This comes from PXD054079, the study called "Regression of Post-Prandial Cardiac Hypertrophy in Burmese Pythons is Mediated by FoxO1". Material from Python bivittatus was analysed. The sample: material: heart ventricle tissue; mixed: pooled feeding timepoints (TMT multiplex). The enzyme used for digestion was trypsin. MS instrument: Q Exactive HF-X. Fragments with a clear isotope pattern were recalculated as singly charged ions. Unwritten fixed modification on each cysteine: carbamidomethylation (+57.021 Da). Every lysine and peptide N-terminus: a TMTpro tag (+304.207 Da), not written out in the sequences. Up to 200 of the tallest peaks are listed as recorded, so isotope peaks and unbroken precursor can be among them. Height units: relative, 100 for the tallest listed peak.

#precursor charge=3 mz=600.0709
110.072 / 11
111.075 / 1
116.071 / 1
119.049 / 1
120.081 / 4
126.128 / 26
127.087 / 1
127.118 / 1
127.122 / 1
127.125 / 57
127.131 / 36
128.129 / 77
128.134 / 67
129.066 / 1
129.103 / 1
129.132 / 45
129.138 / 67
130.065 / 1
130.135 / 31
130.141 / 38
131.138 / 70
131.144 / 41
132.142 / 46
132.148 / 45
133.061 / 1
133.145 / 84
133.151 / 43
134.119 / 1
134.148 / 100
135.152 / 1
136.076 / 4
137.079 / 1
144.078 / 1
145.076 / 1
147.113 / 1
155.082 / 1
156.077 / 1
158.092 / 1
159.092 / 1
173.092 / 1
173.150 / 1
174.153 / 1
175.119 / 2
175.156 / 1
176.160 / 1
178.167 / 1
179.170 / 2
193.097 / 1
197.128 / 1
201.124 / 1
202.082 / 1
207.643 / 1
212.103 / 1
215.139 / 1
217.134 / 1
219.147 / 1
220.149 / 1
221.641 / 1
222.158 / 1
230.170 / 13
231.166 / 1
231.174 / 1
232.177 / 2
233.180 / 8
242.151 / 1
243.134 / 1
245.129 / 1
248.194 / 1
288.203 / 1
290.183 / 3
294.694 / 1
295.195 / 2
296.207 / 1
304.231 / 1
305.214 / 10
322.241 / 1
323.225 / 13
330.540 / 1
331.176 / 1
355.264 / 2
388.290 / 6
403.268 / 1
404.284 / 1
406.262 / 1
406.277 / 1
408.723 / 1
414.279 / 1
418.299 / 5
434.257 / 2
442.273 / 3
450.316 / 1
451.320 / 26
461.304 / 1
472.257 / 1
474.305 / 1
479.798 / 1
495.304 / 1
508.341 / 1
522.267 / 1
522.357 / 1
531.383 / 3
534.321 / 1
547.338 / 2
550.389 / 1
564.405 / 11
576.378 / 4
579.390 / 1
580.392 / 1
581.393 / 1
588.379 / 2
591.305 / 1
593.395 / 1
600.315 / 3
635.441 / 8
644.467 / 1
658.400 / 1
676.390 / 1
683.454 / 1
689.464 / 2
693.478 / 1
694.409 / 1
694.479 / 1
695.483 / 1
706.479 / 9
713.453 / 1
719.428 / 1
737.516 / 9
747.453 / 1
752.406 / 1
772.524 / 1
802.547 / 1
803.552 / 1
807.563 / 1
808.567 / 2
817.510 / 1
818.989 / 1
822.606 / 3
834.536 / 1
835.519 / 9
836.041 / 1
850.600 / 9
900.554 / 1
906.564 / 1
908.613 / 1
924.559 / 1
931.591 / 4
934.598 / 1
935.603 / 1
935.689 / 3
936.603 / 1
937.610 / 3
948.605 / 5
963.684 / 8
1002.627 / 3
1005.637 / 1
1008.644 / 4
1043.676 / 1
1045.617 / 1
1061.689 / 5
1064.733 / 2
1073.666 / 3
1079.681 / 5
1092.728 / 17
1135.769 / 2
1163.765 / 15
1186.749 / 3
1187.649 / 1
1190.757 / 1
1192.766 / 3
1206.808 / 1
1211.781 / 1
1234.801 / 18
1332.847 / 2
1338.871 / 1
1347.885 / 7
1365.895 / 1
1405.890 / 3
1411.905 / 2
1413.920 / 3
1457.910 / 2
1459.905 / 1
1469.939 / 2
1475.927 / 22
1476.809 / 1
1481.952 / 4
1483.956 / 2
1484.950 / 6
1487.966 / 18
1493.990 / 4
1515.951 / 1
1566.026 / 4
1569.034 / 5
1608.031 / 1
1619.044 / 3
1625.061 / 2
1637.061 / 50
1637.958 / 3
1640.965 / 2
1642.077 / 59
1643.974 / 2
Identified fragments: 451.320 -> y_1+ +K; 564.405 -> y_2+ +L; 635.441 -> y_3+ +A; 706.479 -> y_4+ +A; 835.519 -> y_5+ +E; 948.605 -> y_6+ +L; 1061.689 -> y_7+ +L; 737.516 -> b_1+ +K; 850.600 -> b_2+ +L; 963.684 -> b_3+ +L; 1092.728 -> b_4+ +E; 1163.765 -> b_5+ +A; 1234.801 -> b_6+ +A; 1347.885 -> b_7+ +L; 817.510 -> y_5-H2O+; 1043.676 -> y_7-H2O+; 822.606 -> a_2+; 935.689 -> a_3+; 1064.733 -> a_4+; 1135.769 -> a_5+; 1206.808 -> a_6+; 305.214 -> cleaved tag; 126.128 -> reporter; 127.122 -> reporter; 127.125 -> reporter; 127.131 -> reporter; 128.129 -> reporter; 128.134 -> reporter; 129.132 -> reporter; 129.138 -> reporter; 130.135 -> reporter; 130.141 -> reporter; 131.138 -> reporter; 131.144 -> reporter; 132.142 -> reporter; 132.148 -> reporter; 133.145 -> reporter; 133.151 -> reporter; 134.148 -> reporter; 135.152 -> reporter
Interpretation: KLLEAALK
Estimated confidence: 99%
Calculated mass: 1797.1909 Da
Explained intensity: 72%
Cleavages seen: 7 of 7
Protein match: Kininogen-1-like (LOC112542810, A0A9F5IVD5)
Residues: 18-25
Organism: Python bivittatus
Neutral mass: 1797.191 Da
Order not shown by the fragments: none